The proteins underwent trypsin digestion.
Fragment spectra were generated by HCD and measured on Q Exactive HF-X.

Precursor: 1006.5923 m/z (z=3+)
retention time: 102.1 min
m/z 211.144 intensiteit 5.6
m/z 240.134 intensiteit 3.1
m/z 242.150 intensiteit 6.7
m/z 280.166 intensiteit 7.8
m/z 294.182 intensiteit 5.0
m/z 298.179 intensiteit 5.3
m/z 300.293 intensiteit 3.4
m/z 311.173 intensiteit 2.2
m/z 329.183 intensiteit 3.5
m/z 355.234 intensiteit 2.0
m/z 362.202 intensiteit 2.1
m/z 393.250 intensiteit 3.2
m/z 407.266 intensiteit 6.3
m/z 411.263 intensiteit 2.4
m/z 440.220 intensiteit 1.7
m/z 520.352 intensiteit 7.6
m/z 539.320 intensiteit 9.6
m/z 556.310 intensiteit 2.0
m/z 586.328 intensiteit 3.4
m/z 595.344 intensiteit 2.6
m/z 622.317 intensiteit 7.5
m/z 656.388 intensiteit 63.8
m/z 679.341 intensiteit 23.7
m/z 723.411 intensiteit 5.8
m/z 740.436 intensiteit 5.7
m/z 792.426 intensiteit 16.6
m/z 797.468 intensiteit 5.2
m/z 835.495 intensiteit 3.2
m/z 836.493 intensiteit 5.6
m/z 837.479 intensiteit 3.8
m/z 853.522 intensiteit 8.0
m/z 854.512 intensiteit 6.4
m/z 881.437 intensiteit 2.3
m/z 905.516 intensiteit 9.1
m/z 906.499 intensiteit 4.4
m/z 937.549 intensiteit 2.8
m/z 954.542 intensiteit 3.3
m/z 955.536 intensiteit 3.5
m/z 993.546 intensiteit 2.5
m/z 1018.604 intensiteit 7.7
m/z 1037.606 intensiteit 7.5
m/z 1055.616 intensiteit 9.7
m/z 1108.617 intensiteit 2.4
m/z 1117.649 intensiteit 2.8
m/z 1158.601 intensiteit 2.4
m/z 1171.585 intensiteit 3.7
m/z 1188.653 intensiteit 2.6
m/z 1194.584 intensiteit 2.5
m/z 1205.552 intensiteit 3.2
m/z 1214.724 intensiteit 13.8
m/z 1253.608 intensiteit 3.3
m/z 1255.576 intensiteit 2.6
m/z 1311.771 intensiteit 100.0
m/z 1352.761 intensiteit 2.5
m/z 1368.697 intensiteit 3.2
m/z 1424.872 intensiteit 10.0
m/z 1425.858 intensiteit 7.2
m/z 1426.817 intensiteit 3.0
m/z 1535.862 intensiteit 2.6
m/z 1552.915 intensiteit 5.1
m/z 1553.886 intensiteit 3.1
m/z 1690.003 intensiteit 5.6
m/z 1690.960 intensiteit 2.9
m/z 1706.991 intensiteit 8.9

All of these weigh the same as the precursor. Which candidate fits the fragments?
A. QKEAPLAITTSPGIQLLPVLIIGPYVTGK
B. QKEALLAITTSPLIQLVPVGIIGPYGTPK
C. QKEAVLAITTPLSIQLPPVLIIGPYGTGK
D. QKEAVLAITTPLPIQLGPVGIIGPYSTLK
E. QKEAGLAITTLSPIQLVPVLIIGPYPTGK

Select C (QKEAVLAITTPLSIQLPPVLIIGPYGTGK).

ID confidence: 99%
Labelled peaks: 211.14: internal PL, 240.13: b2-NH3, 242.15: internal IQ, 280.17: internal PLS-H2O, 294.18: internal PPV, 298.18: internal PLS, 311.17: internal KEA-H2O, 329.18: internal KEA, 355.23: internal IQL, 362.20: y4, 407.27: internal LPPV, 411.26: internal PLSI, 440.22: b4-NH3, 520.35: internal PPVLI, 539.32: internal PLSIQ, 556.31: b5, 622.32: y6, 656.39: y13²⁺, 679.34: y7, 723.41: b7-NH3, 740.44: b7, 792.43: y8, 797.47: b15²⁺, 835.50: b8-H2O, 836.49: b8-NH3, 853.52: b8, 905.52: y9, 937.55: b9-NH3, 1018.60: y10, 1037.61: b10-H2O, 1055.62: b10, 1117.65: y11, 1214.72: y12, 1311.77: y13, 1352.76: b13, 1424.87: y14, 1535.86: y15-NH3, 1552.92: y15, 1690.00: b16-NH3, 1706.99: b16